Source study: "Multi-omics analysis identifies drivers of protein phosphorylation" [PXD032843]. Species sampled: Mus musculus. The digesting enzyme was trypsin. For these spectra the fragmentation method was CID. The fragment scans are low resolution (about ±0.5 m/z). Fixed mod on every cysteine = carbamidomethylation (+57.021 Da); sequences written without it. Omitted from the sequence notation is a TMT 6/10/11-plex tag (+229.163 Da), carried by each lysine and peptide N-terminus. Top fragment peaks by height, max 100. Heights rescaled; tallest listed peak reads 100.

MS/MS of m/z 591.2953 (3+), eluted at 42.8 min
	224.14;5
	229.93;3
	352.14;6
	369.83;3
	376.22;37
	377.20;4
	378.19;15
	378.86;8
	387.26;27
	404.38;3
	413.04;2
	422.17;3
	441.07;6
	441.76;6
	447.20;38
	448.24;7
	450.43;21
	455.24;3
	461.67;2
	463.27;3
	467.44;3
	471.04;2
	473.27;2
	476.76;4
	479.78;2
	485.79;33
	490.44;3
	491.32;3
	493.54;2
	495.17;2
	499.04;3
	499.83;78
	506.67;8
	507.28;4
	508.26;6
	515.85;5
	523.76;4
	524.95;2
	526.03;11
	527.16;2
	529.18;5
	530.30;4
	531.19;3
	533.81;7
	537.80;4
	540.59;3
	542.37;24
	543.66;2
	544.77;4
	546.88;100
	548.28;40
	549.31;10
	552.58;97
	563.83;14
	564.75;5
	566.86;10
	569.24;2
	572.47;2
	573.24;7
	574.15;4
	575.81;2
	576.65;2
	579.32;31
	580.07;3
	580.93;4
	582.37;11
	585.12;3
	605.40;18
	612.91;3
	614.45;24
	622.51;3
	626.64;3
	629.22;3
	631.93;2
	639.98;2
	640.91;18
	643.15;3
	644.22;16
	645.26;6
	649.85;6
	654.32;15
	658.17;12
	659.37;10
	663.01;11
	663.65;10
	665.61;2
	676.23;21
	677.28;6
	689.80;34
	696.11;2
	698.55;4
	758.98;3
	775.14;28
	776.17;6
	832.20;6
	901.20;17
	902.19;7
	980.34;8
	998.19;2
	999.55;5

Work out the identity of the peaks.
mz,ion
376.22,y1
377.20,y1 isotope
387.26,y5 2+
447.20,y2
448.24,y2 isotope
529.18,b3
548.28,y3
549.31,y3 isotope
563.83,b9-H3PO4 2+
614.45,b10-H3PO4 2+
644.22,b4
645.26,b4 isotope
654.32,b10-H2O 2+
663.01,b10 2+
676.23,y4
677.28,y4 isotope
689.80,b11-H2O 2+
775.14,b5
776.17,b5 isotope
832.20,b6

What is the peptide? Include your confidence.
* AVEDMGS[Phospho]PQTAK - 99%